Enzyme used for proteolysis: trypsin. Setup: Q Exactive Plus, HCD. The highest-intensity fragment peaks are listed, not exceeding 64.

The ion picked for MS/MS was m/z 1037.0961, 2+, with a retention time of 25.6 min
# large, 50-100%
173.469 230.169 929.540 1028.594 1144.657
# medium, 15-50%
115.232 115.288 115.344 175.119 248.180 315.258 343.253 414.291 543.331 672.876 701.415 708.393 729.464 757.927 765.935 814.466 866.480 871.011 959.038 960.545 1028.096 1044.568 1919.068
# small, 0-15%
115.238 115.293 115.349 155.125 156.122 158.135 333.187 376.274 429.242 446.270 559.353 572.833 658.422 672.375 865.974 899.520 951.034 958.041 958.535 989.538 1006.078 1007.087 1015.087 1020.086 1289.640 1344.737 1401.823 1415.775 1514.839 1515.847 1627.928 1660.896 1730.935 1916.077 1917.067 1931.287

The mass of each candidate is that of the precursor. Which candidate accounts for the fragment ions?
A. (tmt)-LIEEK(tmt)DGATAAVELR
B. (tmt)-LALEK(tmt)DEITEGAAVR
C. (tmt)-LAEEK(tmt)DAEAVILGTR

Answer: C
In terms of matched b and y ions, the counts are 4 for A, 5 for B and 28 for C.

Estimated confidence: confident, 99%
Marked peaks: y1 175.12 | intact tag 230.17 | a1 315.26 | y3 333.19 | b1 343.25 | b2 414.29 | y4-17 429.24 | y4 446.27 | b3 543.33 | y5 559.35 | y6 658.42 | b4 672.38 | b8^2+ 672.88 | y11^2+ 701.42 | b9^2+ 708.39 | y7 729.46 | b10^2+ 757.93 | y12^2+ 765.94 | b11^2+ 814.47 | y14^2+ 865.97 | y14^2+ isotope 866.48 | b12^2+ 871.01 | b13^2+ 899.52 | y9 929.54 | precursor-18^2+ 1028.10 | precursor-17^2+ 1028.59 | y10 1044.57 | b6 1144.66 | b8 1344.74 | y11 1401.82 | b9 1415.78 | b10 1514.84 | b10 isotope 1515.85 | b11 1627.93 | y14 1730.94